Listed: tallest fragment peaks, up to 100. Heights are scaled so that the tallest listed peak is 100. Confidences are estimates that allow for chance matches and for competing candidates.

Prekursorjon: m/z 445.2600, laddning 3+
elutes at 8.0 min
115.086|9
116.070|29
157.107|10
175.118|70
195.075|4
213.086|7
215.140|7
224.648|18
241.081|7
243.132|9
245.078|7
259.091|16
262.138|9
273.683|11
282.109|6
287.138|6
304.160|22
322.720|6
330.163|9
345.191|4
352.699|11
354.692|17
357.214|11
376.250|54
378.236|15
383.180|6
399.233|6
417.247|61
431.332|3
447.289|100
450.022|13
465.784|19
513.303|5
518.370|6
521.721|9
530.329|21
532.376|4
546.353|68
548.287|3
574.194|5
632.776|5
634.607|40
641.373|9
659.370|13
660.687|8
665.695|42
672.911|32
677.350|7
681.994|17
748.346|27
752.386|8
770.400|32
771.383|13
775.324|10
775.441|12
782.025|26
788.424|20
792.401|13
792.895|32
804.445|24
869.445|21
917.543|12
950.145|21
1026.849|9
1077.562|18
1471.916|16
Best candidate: (+304.21)-AAVEELLER 0.99
Species: Homo sapiens
Measured neutral mass: 1332.758 Da
Labelled peaks: y1-H2O (157.107); y1 (175.118); int EL-CO (215.140); int EE-H2O (241.081); int EL (243.132); int EE (259.091); y2-NH3 (287.138); y2 (304.160); b1 (376.250); y3-H2O (399.233); y3 (417.247); b2 (447.289); y4-NH3 (513.303); a3 (518.370); y4 (530.329); b3 (546.353); y5-H2O (641.373); y5 (659.370); y6-H2O (770.400); y6-NH3 (771.383); y6 (788.424); b5 (804.445); b6 (917.543)

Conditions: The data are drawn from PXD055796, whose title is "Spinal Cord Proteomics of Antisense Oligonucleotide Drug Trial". Biological source: Homo sapiens. The sample: run type: fraction series; material: spinal cord tissue; extract: high-pH reversed-phase peptide fraction; fraction: 55. Digestion was done with trypsin. Instrument: Orbitrap Astral (fragmentation by HCD).